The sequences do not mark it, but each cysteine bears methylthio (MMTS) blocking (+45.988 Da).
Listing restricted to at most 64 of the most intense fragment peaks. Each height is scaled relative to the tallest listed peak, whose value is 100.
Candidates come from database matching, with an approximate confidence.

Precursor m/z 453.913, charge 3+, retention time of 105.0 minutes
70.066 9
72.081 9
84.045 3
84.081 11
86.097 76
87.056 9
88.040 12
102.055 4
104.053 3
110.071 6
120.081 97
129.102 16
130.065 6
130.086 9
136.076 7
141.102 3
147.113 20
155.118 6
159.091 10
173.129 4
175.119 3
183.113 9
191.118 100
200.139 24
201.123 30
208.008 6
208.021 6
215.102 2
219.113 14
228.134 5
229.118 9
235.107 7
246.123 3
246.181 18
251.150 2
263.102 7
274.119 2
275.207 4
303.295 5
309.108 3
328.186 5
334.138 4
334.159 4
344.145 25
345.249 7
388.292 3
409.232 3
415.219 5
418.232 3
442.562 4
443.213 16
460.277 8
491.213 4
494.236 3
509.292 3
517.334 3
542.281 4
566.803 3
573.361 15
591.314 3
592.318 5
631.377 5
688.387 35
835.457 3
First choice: NLDLSWNELKK (firm)
Modifications: none
Molecular formula: C61H98N16O19
Calculated mass: 1358.7194 Da
Share of listed intensity explained: 30%
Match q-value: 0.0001
Protein match: Nuclear pore complex protein Nup160 (Nup160, Q9Z0W3)
Residues: 452-462
Measured neutral mass: 1358.717 Da
Stretches of unproven order: N1-L2, L4-S5
Fragment annotation:
  147.113 y1
  275.207 y2
  388.292 y3
  517.334 y4
  631.377 y5
  409.232 y6++
  509.292 y8++
  566.803 y9++
  228.134 b2
  129.102 y1-H2O
  130.086 y1-NH3
  87.056 a1
  200.139 a2
  84.045 immonium E-H2O
  84.081 immonium K-NH3
  86.097 immonium L/I
  88.040 immonium D
  102.055 immonium E
  159.091 immonium W

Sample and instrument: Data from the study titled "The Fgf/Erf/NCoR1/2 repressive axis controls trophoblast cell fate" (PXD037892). This sample is of Mus musculus origin. Experimental condition: strain: TSGFP trophoblast stem cell line; material: trophoblast stem cells; genotype: Tbl1x-3xFlag overexpression; treatment: PD0325901; dose: 3 µM; extract: anti-FLAG co-immunoprecipitation of nuclear extract, on-bead digest; method: Q Exactive HF. Proteolysis was carried out with trypsin. Frag. method: HCD.